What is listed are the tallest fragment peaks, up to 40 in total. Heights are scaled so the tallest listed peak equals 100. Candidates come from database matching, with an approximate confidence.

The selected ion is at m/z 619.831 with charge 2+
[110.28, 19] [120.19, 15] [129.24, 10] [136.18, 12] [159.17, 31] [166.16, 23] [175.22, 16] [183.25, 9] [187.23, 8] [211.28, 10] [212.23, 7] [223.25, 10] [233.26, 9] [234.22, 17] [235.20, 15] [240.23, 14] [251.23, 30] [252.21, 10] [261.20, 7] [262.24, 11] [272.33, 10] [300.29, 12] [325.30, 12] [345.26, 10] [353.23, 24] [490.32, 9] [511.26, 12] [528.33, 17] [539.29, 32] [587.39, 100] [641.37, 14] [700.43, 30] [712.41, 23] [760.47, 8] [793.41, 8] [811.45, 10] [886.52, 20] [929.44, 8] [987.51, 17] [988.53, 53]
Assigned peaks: 175.22 [y1], 262.24 [y2], 490.32 [y4], 587.39 [y5], 700.43 [y6], 886.52 [y7], 240.23 [b2], 353.23 [b3], 539.29 [b4], 223.25 [b2-NH3], 325.30 [a3], 511.26 [a4], 159.17 [imm. W]
Proposed peptides: {"[-17.0265]-QQIWLPVESR": "high"}
Modifications: cyclisation to pyroglutamate on the N-terminus
Molecular formula: C57H87N15O16
Calculated mass: 1237.6455 Da
Bonds covered: 7 of 9
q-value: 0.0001
Precursor neutral mass: 1237.647 Da

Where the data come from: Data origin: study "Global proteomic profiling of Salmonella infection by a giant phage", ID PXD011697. The origin of the sample is Salmonella phage SPN3US. Sample conditions: material: cells; medium: M9CA medium with glucose. Enzyme used for proteolysis: trypsin. Acquired on Orbitrap Fusion Lumos. The fragment scans are low resolution (about ±0.5 m/z).